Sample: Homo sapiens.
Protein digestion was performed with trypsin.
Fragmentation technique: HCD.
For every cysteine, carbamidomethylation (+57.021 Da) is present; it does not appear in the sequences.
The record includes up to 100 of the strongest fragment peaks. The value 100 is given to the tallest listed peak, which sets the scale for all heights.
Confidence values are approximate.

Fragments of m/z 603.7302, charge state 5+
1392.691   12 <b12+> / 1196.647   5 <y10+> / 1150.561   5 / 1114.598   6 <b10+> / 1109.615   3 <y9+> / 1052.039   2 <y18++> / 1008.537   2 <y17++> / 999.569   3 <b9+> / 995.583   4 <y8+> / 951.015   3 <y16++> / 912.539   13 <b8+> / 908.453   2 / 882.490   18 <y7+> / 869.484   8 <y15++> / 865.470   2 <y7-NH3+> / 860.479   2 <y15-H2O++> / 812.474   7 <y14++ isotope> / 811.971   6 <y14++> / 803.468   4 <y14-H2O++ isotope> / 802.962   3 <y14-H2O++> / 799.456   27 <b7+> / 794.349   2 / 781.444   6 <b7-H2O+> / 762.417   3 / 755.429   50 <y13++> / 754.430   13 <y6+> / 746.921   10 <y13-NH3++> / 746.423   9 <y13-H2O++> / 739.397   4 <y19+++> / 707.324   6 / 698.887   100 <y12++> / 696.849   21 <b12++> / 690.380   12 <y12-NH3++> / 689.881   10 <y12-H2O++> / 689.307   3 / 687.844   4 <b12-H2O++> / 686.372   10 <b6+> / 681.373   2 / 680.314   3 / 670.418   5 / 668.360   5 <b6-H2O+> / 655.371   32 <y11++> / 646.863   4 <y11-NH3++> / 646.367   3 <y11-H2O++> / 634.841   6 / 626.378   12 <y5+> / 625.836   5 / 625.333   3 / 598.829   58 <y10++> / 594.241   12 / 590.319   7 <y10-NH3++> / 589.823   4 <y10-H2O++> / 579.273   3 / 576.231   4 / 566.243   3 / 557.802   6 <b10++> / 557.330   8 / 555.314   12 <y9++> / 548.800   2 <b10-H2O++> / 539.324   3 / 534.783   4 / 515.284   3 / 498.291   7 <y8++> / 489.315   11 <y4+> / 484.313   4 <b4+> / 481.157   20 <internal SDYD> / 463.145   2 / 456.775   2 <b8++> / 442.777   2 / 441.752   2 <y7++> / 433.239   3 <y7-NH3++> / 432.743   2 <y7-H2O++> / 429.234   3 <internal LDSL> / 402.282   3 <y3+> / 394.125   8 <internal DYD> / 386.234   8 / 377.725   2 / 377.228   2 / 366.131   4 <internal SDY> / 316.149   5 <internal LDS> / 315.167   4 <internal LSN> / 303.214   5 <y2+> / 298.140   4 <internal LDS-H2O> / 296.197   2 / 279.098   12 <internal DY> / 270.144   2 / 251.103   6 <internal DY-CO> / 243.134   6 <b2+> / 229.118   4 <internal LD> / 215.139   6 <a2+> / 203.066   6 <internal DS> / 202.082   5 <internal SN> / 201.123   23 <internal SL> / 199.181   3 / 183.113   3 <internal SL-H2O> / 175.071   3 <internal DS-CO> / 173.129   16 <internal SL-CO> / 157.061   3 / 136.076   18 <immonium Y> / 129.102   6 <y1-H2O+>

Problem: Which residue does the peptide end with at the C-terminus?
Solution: That is lysine (K).

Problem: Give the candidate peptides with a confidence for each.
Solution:
1) LEKLDSLLSDYDILSLSNIQQHSVRK (prob. 99%)

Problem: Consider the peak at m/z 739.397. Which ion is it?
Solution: It is y19+++ at m/z 739.397: the last 19 residues (LSDYDILSLSNIQQHSVRK), charge 3+.

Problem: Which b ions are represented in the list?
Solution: b2, b4, b6, b7, b8, b9, b10 and b12.